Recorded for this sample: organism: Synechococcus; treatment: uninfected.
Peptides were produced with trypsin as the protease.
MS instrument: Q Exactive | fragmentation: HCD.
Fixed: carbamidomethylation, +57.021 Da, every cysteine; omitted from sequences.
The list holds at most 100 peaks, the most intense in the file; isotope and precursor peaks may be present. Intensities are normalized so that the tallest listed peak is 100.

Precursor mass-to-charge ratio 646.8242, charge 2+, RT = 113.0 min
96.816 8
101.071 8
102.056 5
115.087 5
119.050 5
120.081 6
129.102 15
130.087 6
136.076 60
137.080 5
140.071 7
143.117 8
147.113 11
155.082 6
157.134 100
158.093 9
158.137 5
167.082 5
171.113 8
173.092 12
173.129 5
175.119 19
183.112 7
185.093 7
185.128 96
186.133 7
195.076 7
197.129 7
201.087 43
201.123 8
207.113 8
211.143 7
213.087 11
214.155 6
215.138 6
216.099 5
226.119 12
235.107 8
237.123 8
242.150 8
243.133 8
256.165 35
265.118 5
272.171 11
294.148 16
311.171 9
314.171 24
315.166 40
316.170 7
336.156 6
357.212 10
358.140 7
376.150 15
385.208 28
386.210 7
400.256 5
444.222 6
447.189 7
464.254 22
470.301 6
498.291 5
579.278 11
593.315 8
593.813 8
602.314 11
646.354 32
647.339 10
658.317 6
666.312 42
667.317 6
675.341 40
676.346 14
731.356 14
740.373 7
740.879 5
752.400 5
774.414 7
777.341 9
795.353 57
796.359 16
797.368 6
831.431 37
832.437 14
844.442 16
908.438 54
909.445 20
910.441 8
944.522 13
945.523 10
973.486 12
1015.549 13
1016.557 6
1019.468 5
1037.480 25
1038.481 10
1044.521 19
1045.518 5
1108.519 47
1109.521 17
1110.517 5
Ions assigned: 147.113 = y1; 294.148 = y2; 464.254 = y4; 579.278 = y5; 666.312 = y6; 795.353 = y7; 908.438 = y8; 1037.480 = y9; 1108.519 = y10; 185.128 = b2; 256.165 = b3; 385.208 = b4; 498.291 = b5; 129.102 = y1-H2O; 130.087 = y1-NH3; 400.256 = y4-CH4SO; 602.314 = y6-CH4SO; 731.356 = y7-CH4SO; 777.341 = y7-H2O; 844.442 = y8-CH4SO; 973.486 = y9-CH4SO; 1019.468 = y9-H2O; 1044.521 = y10-CH4SO; 157.134 = a2; 357.212 = a4; 470.301 = a5; 143.117 = internal GL-CO; 171.113 = internal GL; 173.092 = internal AE-CO; 201.087 = internal AE; 215.138 = internal EL-CO; 243.133 = internal EL; 314.171 = internal LAE; 102.056 = immonium E; 158.137 = a2 13C; 186.133 = b2 13C; 386.210 = b4 13C; 667.317 = y6 13C; 796.359 = y7 13C; 797.368 = y7 13C2; 909.445 = y8 13C; 910.441 = y8 13C2; 1038.481 = y9 13C; 1045.518 = y10-CH4SO 13C; 1109.521 = y10 13C; 1110.517 = y10 13C2
What it could be: {"ALAELESDGLM(ox)K": "99%"}
Elemental formula: C54H93N13O21S
Error: +0.7 ppm
Precursor neutral mass: 1291.634 Da
Residues the ladder does not order: A1-L2, G9-L10